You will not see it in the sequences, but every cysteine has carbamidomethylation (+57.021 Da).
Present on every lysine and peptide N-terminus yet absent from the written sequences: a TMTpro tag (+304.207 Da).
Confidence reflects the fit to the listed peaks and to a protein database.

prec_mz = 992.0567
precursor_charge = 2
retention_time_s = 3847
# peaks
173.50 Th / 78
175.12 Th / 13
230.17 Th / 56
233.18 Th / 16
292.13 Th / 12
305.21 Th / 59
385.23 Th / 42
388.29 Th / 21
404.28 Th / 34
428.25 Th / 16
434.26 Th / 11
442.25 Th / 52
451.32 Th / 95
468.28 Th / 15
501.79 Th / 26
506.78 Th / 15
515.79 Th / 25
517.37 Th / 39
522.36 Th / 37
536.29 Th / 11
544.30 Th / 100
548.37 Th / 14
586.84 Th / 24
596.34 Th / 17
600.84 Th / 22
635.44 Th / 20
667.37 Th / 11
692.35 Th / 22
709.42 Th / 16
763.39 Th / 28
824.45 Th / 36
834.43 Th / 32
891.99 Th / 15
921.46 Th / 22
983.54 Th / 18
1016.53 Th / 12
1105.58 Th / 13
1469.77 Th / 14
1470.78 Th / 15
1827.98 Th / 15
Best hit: SGENAASLANELAK, 99%
PTMs: only the fixed ones; Formula: C72[13C]14H145N19[15N]4O29; Calculated mass: 1982.0930 Da; Cleavages seen: 8 of 13; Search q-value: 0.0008; Precursor neutral mass: 1982.099 Da; Residues the ladder does not order: S1-N4, L8-A9, N10-E11
Annotation: [(451.32, "y_1"), (522.36, "y_2"), (635.44, "y_3"), (692.35, "b_4"), (763.39, "b_5"), (834.43, "b_6"), (921.46, "b_7"), (1105.58, "b_9"), (1016.53, "b_8-H2O"), (983.54, "precursor-NH3++"), (305.21, "whole tag")]

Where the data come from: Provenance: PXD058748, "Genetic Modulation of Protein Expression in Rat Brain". Sample species: Rattus norvegicus. The sample: material: whole brain. The digesting enzyme was trypsin. MS/MS on Orbitrap Fusion, fragmentation by HCD.